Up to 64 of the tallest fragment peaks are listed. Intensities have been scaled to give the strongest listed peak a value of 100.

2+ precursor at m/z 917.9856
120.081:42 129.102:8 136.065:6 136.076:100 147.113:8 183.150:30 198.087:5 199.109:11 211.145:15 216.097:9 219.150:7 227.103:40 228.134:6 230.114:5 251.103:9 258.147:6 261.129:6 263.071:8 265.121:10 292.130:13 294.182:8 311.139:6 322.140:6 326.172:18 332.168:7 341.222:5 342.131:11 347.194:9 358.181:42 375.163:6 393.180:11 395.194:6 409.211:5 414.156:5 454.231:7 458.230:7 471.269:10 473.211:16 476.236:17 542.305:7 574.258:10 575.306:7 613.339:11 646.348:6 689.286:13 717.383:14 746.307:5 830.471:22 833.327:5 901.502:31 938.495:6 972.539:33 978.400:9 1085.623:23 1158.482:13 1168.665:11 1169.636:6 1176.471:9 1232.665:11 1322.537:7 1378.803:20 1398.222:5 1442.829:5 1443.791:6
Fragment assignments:
* 147.11 = y1 +K
* 347.19 = y3 +AE
* 476.24 = y4 +E
* 575.31 = y5 +V
* 646.35 = y6 +A
* 717.38 = y7 +A
* 830.47 = y8 +L
* 901.50 = y9 +A
* 972.54 = y10 +A
* 1085.62 = y11 +L
* 1232.67 = y12 +M[+15.9949]
* 292.13 = b3 +AGY
* 393.18 = b4 +T
* 129.10 = y1-H2O
* 258.15 = y2-H2O
* 458.23 = y4-H2O
* 1168.67 = y12-CH4SO
* 1378.80 = y14-CH4SO
* 322.14 = int(GYT)
* 358.18 = int(PIM[+15.9949])
* 471.27 = int(PIM[+15.9949]L)
* 542.31 = int(PIM[+15.9949]LA)
* 613.34 = int(PIM[+15.9949]LAA)
* 136.08 = immonium Y
Top hit: AGYTPIM[+15.9949]LAALAAVEAEK
Probability: 0.99
Could also be: none found
Mods: oxidation on M7
Elemental formula: C82H135N19O26S
Matched intensity: 51%
Bonds covered: 13 of 17
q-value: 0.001
From protein: KN motif and ankyrin repeat domain-containing protein 1 (KANK1, Q14678)
Organism: Homo sapiens
Order taken from the database: A1-Y3, P5-I6, A16-E17

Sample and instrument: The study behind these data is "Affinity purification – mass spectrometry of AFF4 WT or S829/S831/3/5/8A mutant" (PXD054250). Species sampled: Homo sapiens. Cleaved with trypsin. Instrument | Orbitrap Fusion Lumos. Processing: isotope clusters collapsed and converted to charge 1; other peaks left as measured.